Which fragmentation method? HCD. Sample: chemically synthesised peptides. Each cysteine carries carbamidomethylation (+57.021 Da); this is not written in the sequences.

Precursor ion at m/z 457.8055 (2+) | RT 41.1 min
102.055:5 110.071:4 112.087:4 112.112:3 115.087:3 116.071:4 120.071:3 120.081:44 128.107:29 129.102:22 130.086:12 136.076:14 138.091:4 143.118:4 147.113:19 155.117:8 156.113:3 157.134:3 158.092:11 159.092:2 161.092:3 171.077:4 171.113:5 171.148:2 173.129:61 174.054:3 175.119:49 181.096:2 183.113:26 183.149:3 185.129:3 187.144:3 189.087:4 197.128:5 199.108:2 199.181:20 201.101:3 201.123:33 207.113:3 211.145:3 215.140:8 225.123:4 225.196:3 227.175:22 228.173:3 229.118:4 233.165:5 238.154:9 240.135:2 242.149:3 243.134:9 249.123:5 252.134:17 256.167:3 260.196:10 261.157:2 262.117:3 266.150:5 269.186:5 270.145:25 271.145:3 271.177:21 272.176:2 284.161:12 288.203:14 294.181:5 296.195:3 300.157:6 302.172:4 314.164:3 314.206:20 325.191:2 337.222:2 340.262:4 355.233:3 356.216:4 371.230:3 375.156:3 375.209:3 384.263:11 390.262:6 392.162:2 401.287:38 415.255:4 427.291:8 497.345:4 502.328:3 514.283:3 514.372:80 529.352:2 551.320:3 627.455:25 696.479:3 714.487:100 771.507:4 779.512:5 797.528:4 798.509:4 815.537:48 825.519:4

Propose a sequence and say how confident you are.
VTSLILIR
Confidence in the match: near certain, 99%
Could also be: none in contention

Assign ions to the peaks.
y1+ +R (175.119), y2+ +I (288.203), y3+ +L (401.287), y4+ +I (514.372), y5+ +L (627.455), y6+ +S (714.487), y7+ +T (815.537), b2+ +VT (201.123), y1-NH3+ (158.092), y2-NH3+ (271.177), y3-NH3+ (384.263), y4-NH3+ (497.345), y6-H2O+ (696.479), y7-H2O+ (797.528), y7-NH3+ (798.509), b2-H2O+ (183.113), b3-H2O+ (270.145), a2+ (173.129), int TS-CO (161.092), int TS-H2O (171.077), int TS (189.087), int LI-CO (199.181), int LI (227.175), int TSL-H2O (284.161), int SLI-H2O (296.195), int TSL (302.172), int SLI (314.206), int LIL (340.262), int TSLI (415.255), int SLIL (427.291), imm(R-NH3) (112.087)

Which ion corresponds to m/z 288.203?
The annotation at m/z 288.203 is y2+, which stands for the last 2 residues (IR), charge 1+.

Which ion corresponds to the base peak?
Ion y6+ is the peak at m/z 714.487: the last 6 residues (SLILIR), charge 1+.

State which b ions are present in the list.
b2.

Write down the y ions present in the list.
y1, y2, y3, y4, y5, y6 and y7.